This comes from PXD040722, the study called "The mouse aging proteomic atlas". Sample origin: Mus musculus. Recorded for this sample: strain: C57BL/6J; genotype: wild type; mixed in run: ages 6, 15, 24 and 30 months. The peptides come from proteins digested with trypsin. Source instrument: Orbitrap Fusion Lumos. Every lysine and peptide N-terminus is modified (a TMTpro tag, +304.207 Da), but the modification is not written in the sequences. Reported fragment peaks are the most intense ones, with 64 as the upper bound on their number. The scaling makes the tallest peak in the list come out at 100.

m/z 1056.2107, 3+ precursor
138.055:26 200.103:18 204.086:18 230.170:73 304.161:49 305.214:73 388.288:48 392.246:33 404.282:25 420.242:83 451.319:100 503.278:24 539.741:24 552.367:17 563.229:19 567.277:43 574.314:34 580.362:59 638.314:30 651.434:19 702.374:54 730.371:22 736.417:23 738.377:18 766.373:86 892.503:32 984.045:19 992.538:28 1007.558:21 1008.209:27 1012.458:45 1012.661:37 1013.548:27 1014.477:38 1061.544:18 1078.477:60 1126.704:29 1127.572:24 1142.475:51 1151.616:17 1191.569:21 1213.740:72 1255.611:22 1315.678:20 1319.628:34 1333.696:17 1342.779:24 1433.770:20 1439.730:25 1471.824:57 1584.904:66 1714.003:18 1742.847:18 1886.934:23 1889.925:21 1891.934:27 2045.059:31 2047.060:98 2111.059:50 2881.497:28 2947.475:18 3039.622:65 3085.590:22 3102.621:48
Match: DM[Oxidation]AQM[Oxidation]NDLQAQIEESNKEK (prob. 99%)
Theoretical neutral mass: 3165.6104 Da
Error: -0.0 ppm
Share of listed intensity explained: 49%
Backbone bonds with an ion: 14 of 18
Protein match: Unconventional myosin-XVIIIa (Myo18a, Q9JMH9)
Residues: 1768-1786
Organism: Mus musculus
Neutral mass: 3165.610 Da
Residues whose order the peaks leave open: M5-D7, L8-Q9, A10-Q11
Labelled peaks: 305.214 is tag ion, 392.246 is a1+, 420.242 is b1+, 451.319 is y1+, 503.278 is b2-CH4SO+, 567.277 is b2+, 574.314 is b3-CH4SO+, 580.362 is y2+, 638.314 is b3+, 702.374 is b4-CH4SO+, 736.417 is y7++, 738.377 is a4+, 766.373 is b4+, 892.503 is y10++, 1012.661 is y3+, 1078.477 is b7-CH4SO+, 1126.704 is y4+, 1142.475 is b7+, 1191.569 is b8-CH4SO+, 1213.740 is y5+, 1319.628 is b9-CH4SO+, 1342.779 is y6+, 1471.824 is y7+, 1584.904 is y8+